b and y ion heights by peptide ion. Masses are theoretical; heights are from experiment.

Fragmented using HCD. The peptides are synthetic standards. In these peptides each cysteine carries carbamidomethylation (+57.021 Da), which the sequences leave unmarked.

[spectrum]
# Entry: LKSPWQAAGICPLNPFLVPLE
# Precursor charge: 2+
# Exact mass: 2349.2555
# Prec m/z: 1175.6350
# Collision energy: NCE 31
# ProductMz	height	Ion
148.060	2.7	y1
242.186	5.1	b2
261.145	20.6	y2
329.218	2.3	b3
358.197	100.0	y3
655.340	4.6	b12(2+)
740.409	4.5	b6
768.903	7.1	b14(2+)
817.430	2.2	b15(2+)
882.483	9.8	b8
890.964	4.9	b16(2+)
939.505	7.2	b9
947.506	3.1	b17(2+)
1052.589	12.6	b10
1212.619	11.7	b11
1422.756	5.7	b13
1536.799	14.5	b14
1993.073	4.9	b18

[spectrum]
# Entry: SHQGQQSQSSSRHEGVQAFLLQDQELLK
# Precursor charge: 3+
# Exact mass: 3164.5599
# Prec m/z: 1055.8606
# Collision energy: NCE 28
# ProductMz	height	Ion
147.113	21.4	y1
225.098	100.0	b2
260.197	25.0	y2
353.157	41.7	b3
373.281	15.2	y3
410.178	5.0	b4
502.324	5.4	y4
538.237	10.7	b5
630.382	24.0	y5
666.295	9.2	b6
718.325	4.9	b13(2+)
745.409	9.1	y6
782.846	12.6	b14(2+)
811.357	8.3	b15(2+)
860.891	13.2	b16(2+)
873.468	11.3	y7
881.386	6.6	b8
924.920	16.1	b17(2+)
960.439	23.8	b18(2+)
986.552	9.1	y8
1090.515	17.8	b20(2+)
1099.582	11.2	y19(2+)
1147.057	10.4	b21(2+)
1211.086	7.0	b22(2+)
1246.704	9.5	y10
1268.600	9.6	b23(2+)
1314.672	5.4	y23(2+)
1317.741	5.6	y11
1407.213	15.7	y25(2+)
1471.242	4.7	y26(2+)

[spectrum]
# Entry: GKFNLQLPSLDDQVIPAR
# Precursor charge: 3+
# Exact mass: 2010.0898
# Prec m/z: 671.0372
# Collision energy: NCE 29
# ProductMz	height	Ion
172.108	3.1	y3(2+)
175.119	9.3	y1
186.124	5.9	b2
228.650	1.7	y4(2+)
246.156	2.3	y2
342.214	2.2	y6(2+)
343.209	100.0	y3
344.692	2.2	b6(2+)
399.727	0.8	y7(2+)
401.235	1.5	b7(2+)
447.235	3.3	b4
449.761	1.1	b8(2+)
456.293	89.3	y4
493.277	1.6	b9(2+)
513.783	1.1	y9(2+)
549.819	1.0	b10(2+)
555.361	60.8	y5
557.299	0.8	y10(2+)
560.319	9.7	b5
605.825	45.0	y11(2+)
607.332	1.1	b11(2+)
662.367	9.9	y12(2+)
664.846	3.0	b12(2+)
683.420	22.7	y6
688.378	17.2	b6
726.396	0.4	y13(2+)
728.875	4.9	b13(2+)
778.409	4.0	b14(2+)
798.447	18.2	y7
801.462	44.9	b7
834.951	0.8	b15(2+)
883.478	0.6	b16(2+)
898.515	1.6	b8
913.474	27.1	y8
985.547	8.3	b9
1026.558	6.0	y9
1098.631	5.2	b10
1113.590	8.3	y10
1210.643	10.7	y11
1213.658	3.6	b11
1323.727	0.7	y12
1328.684	3.7	b12
1456.743	3.0	b13
1555.812	0.9	b14

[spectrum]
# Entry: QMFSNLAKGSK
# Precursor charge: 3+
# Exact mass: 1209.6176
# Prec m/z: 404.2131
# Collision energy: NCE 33
# ProductMz	height	Ion
147.113	32.2	y1
210.134	3.5	y4(2+)
234.145	17.4	y2
245.653	4.9	y5(2+)
260.106	4.2	b2
291.166	89.6	y3
302.195	8.4	y6(2+)
359.216	15.5	y7(2+)
402.732	61.9	y8(2+)
407.175	2.6	b3
419.261	53.3	y4
476.267	29.1	y9(2+)
489.247	2.8	b9(2+)
490.298	100.0	y5
532.763	4.8	b10(2+)
541.787	1.5	y10(2+)
603.382	47.2	y6
608.250	1.1	b5
717.425	30.1	y7
804.457	37.2	y8
951.526	2.7	y9

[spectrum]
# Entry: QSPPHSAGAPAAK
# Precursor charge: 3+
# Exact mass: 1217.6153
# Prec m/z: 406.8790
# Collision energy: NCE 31
# ProductMz	height	Ion
147.113	33.8	y1
193.624	31.4	y4(2+)
216.098	10.9	b2
218.150	26.2	y2
274.135	9.0	b5(2+)
289.187	9.2	y3
386.240	70.7	y4
405.217	45.6	y9(2+)
410.203	12.7	b4
417.199	2.4	b9(2+)
453.743	55.6	y10(2+)
457.277	3.0	y5
502.270	100.0	y11(2+)
514.298	37.7	y6
545.786	6.1	y12(2+)
547.262	7.8	b5
585.336	23.0	y7
672.367	54.2	y8
809.426	8.5	y9
833.390	2.6	b9
906.479	10.7	y10

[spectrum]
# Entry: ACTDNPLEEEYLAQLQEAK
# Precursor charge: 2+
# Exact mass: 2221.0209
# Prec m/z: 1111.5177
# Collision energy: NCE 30
# ProductMz	height	Ion
218.150	16.0	y2
232.075	64.2	b2
475.251	27.5	y4
562.193	27.1	b5
588.335	36.8	y5
716.394	54.8	y6
787.431	94.9	y7
830.925	20.8	y14(2+)
900.515	68.1	y8
1063.578	34.1	y9
1192.621	63.9	y10
1321.663	93.8	y11
1450.706	87.8	y12
1660.843	100.0	y14

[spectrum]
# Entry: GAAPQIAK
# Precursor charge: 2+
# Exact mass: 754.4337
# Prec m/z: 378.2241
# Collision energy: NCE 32
# ProductMz	height	Ion
129.066	100.0	b2
147.113	45.9	y1
200.103	7.5	b3
218.150	14.3	y2
278.676	75.8	y5(2+)
297.156	9.7	b4
314.195	11.4	y6(2+)
331.234	41.3	y3
459.293	9.5	y4
556.345	95.6	y5
627.382	13.5	y6

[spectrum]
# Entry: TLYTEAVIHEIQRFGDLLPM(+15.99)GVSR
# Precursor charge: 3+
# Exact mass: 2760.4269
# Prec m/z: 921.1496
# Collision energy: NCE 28
# ProductMz	height	Ion
215.139	63.8	b2
378.202	26.2	b3
479.250	20.0	b4
662.329	39.5	y6
679.330	21.3	b6
778.398	20.5	b7
867.454	42.9	y15(2+)
935.983	95.4	y16(2+)
937.476	77.4	b16(2+)
992.525	100.0	y17(2+)
1042.059	61.1	y18(2+)
1077.578	80.3	y19(2+)
1192.623	87.9	y21(2+)
1274.155	53.4	y22(2+)

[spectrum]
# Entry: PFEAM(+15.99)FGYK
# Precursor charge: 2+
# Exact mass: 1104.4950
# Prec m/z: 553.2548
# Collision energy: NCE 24
# ProductMz	height	Ion
147.113	12.9	y1
245.128	52.1	b2
310.176	4.4	y2
367.198	5.4	y3
374.171	22.4	b3
445.208	6.8	b4
504.728	6.4	y8(2+)
514.266	11.0	y4
592.244	2.7	b5
732.339	31.8	y6
796.333	3.1	b7
861.381	100.0	y7
959.397	5.9	b8
1008.450	65.6	y8

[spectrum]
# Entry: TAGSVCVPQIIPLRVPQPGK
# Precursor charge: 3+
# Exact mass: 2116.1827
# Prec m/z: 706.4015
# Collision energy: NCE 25
# ProductMz	height	Ion
147.113	1.6	y1
173.092	24.3	b2
204.134	0.5	y2
230.114	8.5	b3
301.187	8.9	y3
317.146	11.1	b4
416.214	9.6	b5
496.306	4.9	y9(2+)
526.298	2.5	y5
552.848	2.6	y10(2+)
576.245	2.5	b6
609.390	0.6	y11(2+)
625.367	0.8	y6
675.313	5.3	b7
721.946	100.0	y13(2+)
771.480	22.2	y14(2+)
781.468	0.7	y7
851.495	78.6	y15(2+)
900.424	0.9	b9
901.029	25.9	y16(2+)
909.009	1.0	b17(2+)
944.545	9.4	y17(2+)
973.056	45.0	y18(2+)
991.605	12.4	y9
1008.575	0.9	y19(2+)
1013.508	1.7	b10
1104.689	3.4	y10
1126.593	0.8	b11
1217.773	1.3	y11
1442.884	4.1	y13
1971.084	0.4	b19

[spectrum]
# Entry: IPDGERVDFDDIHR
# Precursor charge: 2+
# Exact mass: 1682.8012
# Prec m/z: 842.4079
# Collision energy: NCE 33
# ProductMz	height	Ion
175.119	51.3	y1
312.178	7.0	y2
425.262	55.4	y3
512.235	2.4	b5
540.289	36.2	y4
586.794	10.8	y9(2+)
630.281	2.3	b11(2+)
655.316	3.3	y5
668.336	2.9	b6
679.826	100.0	y11(2+)
737.339	16.0	y12(2+)
767.405	2.6	b7
785.866	6.8	y13(2+)
802.384	21.3	y6
882.432	19.4	b8
917.411	9.8	y7
1016.480	6.5	y8
1144.527	22.4	b10
1259.554	35.3	b11
1372.638	9.0	b12
1509.697	8.4	b13